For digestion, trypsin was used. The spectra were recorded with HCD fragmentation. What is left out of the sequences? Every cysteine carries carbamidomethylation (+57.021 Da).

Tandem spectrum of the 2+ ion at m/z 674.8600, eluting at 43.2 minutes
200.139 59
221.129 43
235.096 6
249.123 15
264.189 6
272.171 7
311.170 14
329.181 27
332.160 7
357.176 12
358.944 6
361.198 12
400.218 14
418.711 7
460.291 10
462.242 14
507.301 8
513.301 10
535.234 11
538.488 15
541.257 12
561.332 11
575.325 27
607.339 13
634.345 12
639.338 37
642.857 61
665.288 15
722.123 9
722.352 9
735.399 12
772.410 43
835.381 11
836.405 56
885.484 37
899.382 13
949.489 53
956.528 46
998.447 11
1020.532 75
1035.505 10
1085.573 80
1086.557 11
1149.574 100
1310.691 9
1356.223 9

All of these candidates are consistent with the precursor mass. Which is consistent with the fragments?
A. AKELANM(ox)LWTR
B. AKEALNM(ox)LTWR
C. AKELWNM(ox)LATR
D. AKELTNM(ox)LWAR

Best fit: B
The number of matched b and y ions is 11 for A, 14 for B, 6 for C and 5 for D.

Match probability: 99%
Annotated peaks: 361.198 [y2]; 462.242 [y3]; 575.325 [y4]; 722.352 [y5]; 836.405 [y6]; 418.711 [y6^2]; 949.489 [y7]; 1020.532 [y8]; 1149.574 [y9]; 639.338 [y10^2]; 200.139 [b2]; 329.181 [b3]; 400.218 [b4]; 513.301 [b5]; 772.410 [y6-64]; 956.528 [y8-64]; 1085.573 [y9-64]; 607.339 [y10-64^2]; 311.170 [b3-18]; 642.857 [precursor-64^2]